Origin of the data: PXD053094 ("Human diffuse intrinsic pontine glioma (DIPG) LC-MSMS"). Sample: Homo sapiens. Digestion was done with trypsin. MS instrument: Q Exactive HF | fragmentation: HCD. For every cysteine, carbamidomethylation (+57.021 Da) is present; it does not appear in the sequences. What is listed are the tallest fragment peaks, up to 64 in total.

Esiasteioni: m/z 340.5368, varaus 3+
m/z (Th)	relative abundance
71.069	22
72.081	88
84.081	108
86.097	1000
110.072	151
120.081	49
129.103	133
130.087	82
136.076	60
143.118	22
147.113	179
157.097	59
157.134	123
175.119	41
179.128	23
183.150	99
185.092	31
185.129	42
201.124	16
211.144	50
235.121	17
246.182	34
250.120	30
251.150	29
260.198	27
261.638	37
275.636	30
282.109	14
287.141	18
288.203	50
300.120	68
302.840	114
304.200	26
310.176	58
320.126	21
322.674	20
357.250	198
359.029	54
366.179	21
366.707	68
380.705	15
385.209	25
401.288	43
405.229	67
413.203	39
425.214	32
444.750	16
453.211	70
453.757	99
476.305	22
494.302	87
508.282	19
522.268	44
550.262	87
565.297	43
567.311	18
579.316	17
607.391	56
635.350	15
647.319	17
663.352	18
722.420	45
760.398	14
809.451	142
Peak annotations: y1 +K (147.113); y2 +I (260.198); y3 +P (357.250); y3^2+ (179.128); y4 +H (494.302); y5 +L (607.391); y5^2+ (304.200); y6 +D (722.420); y7 +S (809.451); y7^2+ (405.229); y8^2+ +P (453.757); y8^3+ (302.840); b2 +LP (211.144); b4 +SD (413.203); b6 +LH (663.352); b7 +P (760.398); b7^2+ (380.705); y1-H2O (129.103); y1-NH3 (130.087); y8-H2O^2+ (444.750); b5-H2O (508.282); a2 (183.150); a4 (385.209); a6 (635.350); internal PS-CO (157.097); internal PS (185.092); internal HP (235.121); internal LH (251.150); internal PSD-H2O (282.109); internal PSD (300.120); internal DLH (366.179); internal SDLH (453.211); internal PSDLH (550.262); internal PSDLHP (647.319); imm(K-NH3) (84.081); imm(L/I) (86.097); imm(H) (110.072)
Match: LPSDLHPIK (near certain, 99%)
Monoisotopic mass: 1018.5811 Da
Precursor error: +7.3 ppm
Share of listed intensity explained: 75%
Source protein: DNA-directed RNA polymerase II subunit RPB1 (POLR2A, P24928)
Residues: 1000-1008
Organism: Homo sapiens
Neutral mass: 1018.589 Da
Residues the ladder does not order: none